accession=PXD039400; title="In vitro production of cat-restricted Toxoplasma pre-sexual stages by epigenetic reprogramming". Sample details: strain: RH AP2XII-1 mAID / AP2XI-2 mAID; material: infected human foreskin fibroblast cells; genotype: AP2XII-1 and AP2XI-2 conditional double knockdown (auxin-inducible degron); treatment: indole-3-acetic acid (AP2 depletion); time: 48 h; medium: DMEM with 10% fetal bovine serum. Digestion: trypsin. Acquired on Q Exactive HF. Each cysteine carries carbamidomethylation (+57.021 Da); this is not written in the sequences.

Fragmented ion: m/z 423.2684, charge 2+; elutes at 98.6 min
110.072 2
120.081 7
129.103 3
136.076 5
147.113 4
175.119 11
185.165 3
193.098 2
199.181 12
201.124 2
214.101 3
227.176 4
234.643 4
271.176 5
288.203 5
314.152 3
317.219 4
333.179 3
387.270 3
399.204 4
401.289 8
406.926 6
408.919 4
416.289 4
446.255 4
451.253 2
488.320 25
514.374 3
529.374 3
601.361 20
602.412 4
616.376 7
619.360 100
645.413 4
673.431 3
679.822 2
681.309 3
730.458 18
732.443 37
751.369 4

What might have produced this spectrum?
LLMTVIR
Probability: 0.99
Runners-up: none

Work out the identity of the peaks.
- 175.119: y1
- 199.181: a2
- 201.124: internal TV
- 227.176: b2
- 271.176: y2-NH3
- 288.203: y2
- 387.270: y3
- 488.320: y4
- 619.360: y5
- 732.443: y6

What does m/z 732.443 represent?
m/z 732.443 = y6; the last 6 residues (LMTVIR), charge 1+.

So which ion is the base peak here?
Ion y5 is the peak at m/z 619.360: the last 5 residues (MTVIR), charge 1+.

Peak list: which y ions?
y1, y2, y3, y4, y5 and y6.

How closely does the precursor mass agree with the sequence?
Theoretical m/z 423.2675; mass error +2.1 ppm.